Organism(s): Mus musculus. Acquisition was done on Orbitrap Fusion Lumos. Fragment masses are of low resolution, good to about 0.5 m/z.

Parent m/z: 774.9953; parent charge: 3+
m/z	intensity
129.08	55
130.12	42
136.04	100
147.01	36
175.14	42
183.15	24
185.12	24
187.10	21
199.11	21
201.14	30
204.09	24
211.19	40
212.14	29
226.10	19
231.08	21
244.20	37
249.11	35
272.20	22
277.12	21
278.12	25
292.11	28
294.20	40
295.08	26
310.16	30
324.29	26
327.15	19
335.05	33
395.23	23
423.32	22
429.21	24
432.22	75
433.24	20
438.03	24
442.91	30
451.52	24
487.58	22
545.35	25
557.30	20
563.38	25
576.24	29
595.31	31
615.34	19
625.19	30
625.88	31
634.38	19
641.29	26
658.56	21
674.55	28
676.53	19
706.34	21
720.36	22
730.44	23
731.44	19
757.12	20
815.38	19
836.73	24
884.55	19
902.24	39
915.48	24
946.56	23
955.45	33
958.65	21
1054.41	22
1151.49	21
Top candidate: S[Phospho]AHGPLGDSAAAGPGGDTEYPMGK
How sure: 85%
Other candidates: SAHGPLGDS[Phospho]AAAGPGGDTEYPMGK (prob. 10%)
Chemical formula: C94H144N27O38PS
Calculated monoisotopic mass: 2321.9624 Da
Intensity explained: 33%
Backbone bonds with an ion: 8 of 23
Measured neutral mass: 2321.964 Da
Peak labels under the best match:
129.08: y1-H2O
136.04: immonium Y
147.01: y1
204.09: y2
278.12: b3-H3PO4
335.05: y3
432.22: y4
433.24: y4 13C
438.03: b10-H3PO4^2+
451.52: b9^2+
576.24: y11^2+
595.31: y5
625.19: b6-H2O
902.24: b9
1054.41: y10
1151.49: y11